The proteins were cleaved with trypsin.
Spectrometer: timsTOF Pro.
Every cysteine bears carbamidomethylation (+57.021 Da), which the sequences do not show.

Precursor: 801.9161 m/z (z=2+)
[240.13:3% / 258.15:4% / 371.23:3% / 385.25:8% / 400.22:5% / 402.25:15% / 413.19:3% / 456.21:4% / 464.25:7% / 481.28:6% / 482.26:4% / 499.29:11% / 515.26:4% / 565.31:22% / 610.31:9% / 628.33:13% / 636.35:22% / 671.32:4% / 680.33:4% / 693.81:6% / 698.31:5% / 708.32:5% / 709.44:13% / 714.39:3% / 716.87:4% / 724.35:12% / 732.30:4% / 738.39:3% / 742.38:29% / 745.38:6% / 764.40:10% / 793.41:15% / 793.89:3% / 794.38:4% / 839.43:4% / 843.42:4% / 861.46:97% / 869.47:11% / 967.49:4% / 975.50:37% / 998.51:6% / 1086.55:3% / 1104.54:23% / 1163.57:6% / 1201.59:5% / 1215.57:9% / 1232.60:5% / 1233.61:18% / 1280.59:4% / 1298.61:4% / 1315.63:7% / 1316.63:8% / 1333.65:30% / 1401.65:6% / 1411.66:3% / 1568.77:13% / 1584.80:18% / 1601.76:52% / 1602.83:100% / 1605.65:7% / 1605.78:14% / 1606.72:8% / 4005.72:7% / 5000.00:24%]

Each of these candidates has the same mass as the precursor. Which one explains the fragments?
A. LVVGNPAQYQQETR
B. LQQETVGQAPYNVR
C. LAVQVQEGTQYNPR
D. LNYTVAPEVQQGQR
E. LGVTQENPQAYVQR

The answer is E, LGVTQENPQAYVQR.

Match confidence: 99%
Marked peaks:
b4 371.23
y3 402.25
b5-H2O 481.28
b5-NH3 482.26
b5 499.29
y4 565.31
b6-H2O 610.31
b6 628.33
y5 636.35
a7 714.39
y12²⁺ 716.87
b7-H2O 724.35
b7 742.38
y13²⁺ 745.38
y6 764.40
precursor-NH3²⁺ 793.41
b8 839.43
y7 861.46
b9 967.49
y8 975.50
y9-H2O 1086.55
y9 1104.54
b11 1201.59
y10-NH3 1215.57
y10 1232.60
y11-H2O 1315.63
y11-NH3 1316.63
y11 1333.65
b13-NH3 1411.66
precursor 1602.83